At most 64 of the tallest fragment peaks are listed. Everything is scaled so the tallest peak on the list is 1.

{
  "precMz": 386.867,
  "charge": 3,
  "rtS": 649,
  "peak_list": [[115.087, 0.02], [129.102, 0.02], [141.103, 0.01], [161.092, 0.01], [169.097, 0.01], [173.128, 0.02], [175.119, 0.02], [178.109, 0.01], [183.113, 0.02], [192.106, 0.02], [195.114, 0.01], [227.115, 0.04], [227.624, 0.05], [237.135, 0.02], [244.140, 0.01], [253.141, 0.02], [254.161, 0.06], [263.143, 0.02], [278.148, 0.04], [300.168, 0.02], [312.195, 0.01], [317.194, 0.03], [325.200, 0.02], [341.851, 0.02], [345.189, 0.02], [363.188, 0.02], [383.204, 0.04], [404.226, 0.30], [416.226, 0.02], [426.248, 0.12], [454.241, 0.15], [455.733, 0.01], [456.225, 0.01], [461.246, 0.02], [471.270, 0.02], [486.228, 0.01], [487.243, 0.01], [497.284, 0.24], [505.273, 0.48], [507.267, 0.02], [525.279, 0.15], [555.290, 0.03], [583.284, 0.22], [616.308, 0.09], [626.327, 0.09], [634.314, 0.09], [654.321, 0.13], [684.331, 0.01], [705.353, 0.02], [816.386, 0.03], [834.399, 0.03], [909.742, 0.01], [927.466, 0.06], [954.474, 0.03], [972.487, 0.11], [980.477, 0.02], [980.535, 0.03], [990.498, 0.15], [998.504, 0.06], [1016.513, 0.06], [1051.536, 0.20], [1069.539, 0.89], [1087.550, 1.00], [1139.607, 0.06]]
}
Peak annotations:
161.092 → y2
317.194 → y3
404.226 → y4
505.273 → y5
253.141 → y5++
634.314 → y6
705.353 → y7
834.399 → y8
990.498 → y9
1087.550 → y10
363.188 → y10+++
169.097 → b2
325.200 → b3
454.241 → b4
227.624 → b4++
525.279 → b5
263.143 → b5++
654.321 → b6
998.504 → b9
1069.539 → b10
300.168 → y3-NH3
616.308 → y6-H2O
816.386 → y8-H2O
972.487 → y9-H2O
487.243 → y9-NH3++
507.267 → b5-H2O
1051.536 → b10-H2O
141.103 → a2
426.248 → a4
497.284 → a5
626.327 → a6
244.140 → internal-SR
254.161 → internal-PR
345.189 → internal-TSR
383.204 → internal-PRE
416.226 → internal-TSRA
486.228 → internal-REAE
583.284 → internal-PREAE
684.331 → internal-PREAET
Top candidate: APREAETSRAA
Posterior probability: 0.99
Modifications: none; Formula: C46H79N17O18; Calculated monoisotopic mass: 1157.5789 Da; Backbone bonds with an ion: 10 of 10; Protein match: Armadillo repeat-containing X-linked protein 2 (ARMCX2, Q7L311); Observed mass: 1157.579 Da; Order not fixed by the main ion series: none

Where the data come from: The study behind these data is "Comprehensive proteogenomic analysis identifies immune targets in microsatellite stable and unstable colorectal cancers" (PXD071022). Sample origin: Homo sapiens. No protease digestion was performed before the peptides were measured. The instrument was Orbitrap Ascend.